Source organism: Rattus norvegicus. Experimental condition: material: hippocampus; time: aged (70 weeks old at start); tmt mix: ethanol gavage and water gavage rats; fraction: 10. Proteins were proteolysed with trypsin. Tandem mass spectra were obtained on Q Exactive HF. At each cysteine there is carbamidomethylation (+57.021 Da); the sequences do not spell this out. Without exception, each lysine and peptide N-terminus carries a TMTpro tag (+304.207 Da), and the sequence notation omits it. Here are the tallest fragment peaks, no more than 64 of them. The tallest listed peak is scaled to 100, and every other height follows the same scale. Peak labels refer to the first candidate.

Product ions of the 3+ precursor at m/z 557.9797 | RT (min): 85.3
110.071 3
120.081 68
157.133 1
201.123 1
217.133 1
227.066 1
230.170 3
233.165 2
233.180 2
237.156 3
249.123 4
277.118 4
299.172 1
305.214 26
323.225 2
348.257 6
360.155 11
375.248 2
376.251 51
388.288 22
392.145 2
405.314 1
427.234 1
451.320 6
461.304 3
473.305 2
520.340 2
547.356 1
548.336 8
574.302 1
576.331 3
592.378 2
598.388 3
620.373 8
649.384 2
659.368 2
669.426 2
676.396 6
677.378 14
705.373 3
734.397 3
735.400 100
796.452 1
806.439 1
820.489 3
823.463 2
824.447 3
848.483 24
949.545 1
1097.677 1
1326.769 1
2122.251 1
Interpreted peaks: y1 451.320; y2 548.336; y3 677.378; y4 824.447; b1 376.251; b2 473.305; b3 620.373; b4 735.400; b5 848.483; y3-H2O 659.368; y4-H2O 806.439; a1 348.257; a3 592.378; a5 820.489; internal EN(-17.03) 227.066; internal FE-CO 249.123; internal FE 277.118; internal PFD 360.155; F immonium 120.081; tag ion 305.214
Ranking:
1. APFDLFEN(-17.03)K - 0.75
2. none of these - 0.25